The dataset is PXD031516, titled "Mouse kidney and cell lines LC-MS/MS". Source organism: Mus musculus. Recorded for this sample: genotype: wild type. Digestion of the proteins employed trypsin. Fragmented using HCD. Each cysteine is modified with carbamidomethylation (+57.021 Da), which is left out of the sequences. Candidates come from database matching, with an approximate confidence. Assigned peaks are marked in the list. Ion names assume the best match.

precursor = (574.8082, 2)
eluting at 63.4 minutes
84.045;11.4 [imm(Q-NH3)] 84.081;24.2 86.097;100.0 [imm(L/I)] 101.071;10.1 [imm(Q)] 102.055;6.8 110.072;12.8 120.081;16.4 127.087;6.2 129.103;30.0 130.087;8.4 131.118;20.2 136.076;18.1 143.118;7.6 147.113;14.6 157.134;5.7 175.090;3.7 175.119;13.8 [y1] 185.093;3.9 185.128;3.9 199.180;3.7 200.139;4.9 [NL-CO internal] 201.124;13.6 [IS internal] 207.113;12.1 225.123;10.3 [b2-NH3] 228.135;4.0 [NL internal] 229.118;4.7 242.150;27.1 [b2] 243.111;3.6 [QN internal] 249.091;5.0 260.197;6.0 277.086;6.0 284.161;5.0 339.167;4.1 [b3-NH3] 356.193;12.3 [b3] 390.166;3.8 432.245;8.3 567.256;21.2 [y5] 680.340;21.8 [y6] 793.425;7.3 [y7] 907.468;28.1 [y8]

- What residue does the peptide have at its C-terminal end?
  Arginine (R)

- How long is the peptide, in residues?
  Number of residues: 10.

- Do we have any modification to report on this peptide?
  No, there is none to report.

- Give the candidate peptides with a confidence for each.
  LQNLISSSMR
P(correct): 99%

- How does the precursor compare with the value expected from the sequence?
  The calculated m/z equals 574.8082; accordingly, the error equals -0.1 ppm.

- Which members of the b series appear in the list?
  b2 and b3.